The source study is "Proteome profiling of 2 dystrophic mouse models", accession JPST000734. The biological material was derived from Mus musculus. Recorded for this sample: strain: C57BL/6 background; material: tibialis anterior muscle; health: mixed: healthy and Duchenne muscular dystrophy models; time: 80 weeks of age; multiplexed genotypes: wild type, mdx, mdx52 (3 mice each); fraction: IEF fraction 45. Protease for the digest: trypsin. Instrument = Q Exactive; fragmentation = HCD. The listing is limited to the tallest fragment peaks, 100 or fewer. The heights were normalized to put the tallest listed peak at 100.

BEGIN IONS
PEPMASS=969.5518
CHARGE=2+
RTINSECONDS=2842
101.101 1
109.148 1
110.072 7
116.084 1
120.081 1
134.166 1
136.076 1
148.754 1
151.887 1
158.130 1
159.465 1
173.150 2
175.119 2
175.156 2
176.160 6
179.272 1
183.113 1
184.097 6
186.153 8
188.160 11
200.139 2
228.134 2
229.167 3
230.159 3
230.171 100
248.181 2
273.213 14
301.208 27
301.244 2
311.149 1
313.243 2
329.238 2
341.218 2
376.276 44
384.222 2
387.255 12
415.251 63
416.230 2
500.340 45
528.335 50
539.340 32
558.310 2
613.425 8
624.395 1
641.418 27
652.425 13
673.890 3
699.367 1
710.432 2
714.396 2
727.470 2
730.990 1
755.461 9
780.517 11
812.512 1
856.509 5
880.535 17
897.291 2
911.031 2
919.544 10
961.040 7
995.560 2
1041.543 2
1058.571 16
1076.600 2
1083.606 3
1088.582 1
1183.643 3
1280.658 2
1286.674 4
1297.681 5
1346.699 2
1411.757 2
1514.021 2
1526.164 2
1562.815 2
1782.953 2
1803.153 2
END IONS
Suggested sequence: [TMT6plex]-ANLINTSDK[Succinyl]LYK[TMT6plex] (confidence 0.90)
Chemical formula: C81[13C]8H146N18[15N]2O27
Backbone bonds with an ion: 11 of 11
From protein: Nebulin (Neb, A0A571BF58)
Species: Mus musculus
Observed mass: 1937.089 Da
Order taken from the database: none
Peak identities:
376.276,y1
539.340,y2
652.425,y3
880.535,y4
995.560,y5
1183.643,y7
1297.681,y8
301.208,b1
415.251,b2
528.335,b3
641.418,b4
755.461,b5
856.509,b6
1058.571,b8
1286.674,b9
1562.815,b11
1280.658,y8-NH3
624.395,b4-NH3
1041.543,b8-NH3
273.213,a1
387.255,a2
500.340,a3
613.425,a4
727.470,a5
961.040,precursor-NH3^2
200.139,NL-CO internal
228.134,NL internal
341.218,NLI internal
136.076,Y immonium
230.171,whole tag